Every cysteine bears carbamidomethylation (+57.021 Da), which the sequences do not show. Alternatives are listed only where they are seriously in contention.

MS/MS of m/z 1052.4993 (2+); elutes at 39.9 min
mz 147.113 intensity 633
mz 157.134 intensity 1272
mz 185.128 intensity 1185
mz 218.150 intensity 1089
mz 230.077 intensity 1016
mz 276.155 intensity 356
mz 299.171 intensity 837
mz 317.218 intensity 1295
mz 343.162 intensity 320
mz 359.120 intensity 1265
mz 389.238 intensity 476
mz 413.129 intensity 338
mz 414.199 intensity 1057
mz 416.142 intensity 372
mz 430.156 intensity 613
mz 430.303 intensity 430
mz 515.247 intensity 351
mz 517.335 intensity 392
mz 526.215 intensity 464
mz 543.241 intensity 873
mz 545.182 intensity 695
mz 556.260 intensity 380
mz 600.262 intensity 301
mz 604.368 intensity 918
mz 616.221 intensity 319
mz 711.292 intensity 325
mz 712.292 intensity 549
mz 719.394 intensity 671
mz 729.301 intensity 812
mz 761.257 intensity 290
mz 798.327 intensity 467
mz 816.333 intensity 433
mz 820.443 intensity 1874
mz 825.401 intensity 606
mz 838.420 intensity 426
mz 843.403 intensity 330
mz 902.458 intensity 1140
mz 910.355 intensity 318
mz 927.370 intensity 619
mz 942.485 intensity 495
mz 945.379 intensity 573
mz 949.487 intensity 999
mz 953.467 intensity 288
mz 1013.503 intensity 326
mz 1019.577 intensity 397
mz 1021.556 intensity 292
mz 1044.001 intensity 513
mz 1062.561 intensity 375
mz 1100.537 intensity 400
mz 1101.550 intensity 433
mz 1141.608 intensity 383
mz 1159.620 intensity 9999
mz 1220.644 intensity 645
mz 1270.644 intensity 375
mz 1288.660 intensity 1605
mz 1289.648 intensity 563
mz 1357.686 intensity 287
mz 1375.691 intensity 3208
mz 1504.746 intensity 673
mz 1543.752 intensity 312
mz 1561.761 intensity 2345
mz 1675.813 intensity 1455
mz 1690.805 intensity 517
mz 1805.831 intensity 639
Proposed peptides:
  AINDEGESEPLETDSSIVAK - 0.99
Mods: none
Intensity explained: 77%
Cleavages seen: 18 of 19
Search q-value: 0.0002
Taxon: Psylliodes chrysocephalus
Neutral mass: 2102.984 Da
Residues whose order the peaks leave open: A1-I2
Assigned peaks:
y1: 147.113
a2: 157.134
b2: 185.128
y2: 218.150
internal-ND: 230.077
b3: 299.171
y3: 317.218
internal-IND: 343.162
internal-NDE: 359.120
b4: 414.199
internal-NDEG: 416.142
y4: 430.303
a5: 515.247
y5: 517.335
b5-17: 526.215
b5: 543.241
internal-PLETD: 556.260
b6: 600.262
y6: 604.368
b7-18: 711.292
y7: 719.394
b7: 729.301
b8-18: 798.327
b8: 816.333
y8: 820.443
b9-18: 927.370
b9: 945.379
y9: 949.487
y10: 1062.561
y11-18: 1141.608
y11: 1159.620
y12-18: 1270.644
y12: 1288.660
y13-18: 1357.686
y13: 1375.691
y14: 1504.746
y15-18: 1543.752
y15: 1561.761
y16: 1690.805
y17: 1805.831

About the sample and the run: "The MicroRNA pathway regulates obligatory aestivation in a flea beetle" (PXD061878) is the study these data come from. The biological source of the sample is Psylliodes chrysocephalus. The sample: material: whole body, adult females (pool of 4). Digestion enzyme: trypsin. The instrument in this experiment was Q Exactive; ions were fragmented by HCD.